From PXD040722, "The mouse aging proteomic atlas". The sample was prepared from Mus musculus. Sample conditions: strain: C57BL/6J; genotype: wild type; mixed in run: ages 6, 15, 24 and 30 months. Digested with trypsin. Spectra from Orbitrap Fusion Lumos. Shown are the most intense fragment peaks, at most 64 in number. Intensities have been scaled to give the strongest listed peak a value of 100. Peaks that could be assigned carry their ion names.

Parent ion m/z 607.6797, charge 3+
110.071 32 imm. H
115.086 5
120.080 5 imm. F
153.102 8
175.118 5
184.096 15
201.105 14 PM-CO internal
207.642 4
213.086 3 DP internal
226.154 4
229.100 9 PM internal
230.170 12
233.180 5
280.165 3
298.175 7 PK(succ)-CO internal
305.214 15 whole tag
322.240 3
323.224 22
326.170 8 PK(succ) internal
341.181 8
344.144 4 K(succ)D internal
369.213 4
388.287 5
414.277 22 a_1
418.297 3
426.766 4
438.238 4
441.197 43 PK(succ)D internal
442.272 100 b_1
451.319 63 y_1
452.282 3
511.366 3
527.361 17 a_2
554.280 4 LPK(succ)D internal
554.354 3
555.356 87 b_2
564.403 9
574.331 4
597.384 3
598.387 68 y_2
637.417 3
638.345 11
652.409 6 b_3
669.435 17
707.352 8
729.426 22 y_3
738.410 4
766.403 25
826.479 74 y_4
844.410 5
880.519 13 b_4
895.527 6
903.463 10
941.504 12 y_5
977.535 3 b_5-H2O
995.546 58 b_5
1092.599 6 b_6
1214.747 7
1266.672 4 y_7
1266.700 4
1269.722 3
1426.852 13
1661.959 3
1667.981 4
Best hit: (tmtpro)-HLPK(succ)DPMFK(tmtpro) [probable, 90%]
PTMs: a TMTpro tag on the N-terminus, succinylation on K4 and a TMTpro tag on K9
Molecular formula: C72[13C]14H135N15[15N]4O21S
Calculated mass: 1820.0152 Da
Error: +1.2 ppm
Cleavages seen: 8 of 8
Observed mass: 1820.017 Da
Residues the ladder does not order: none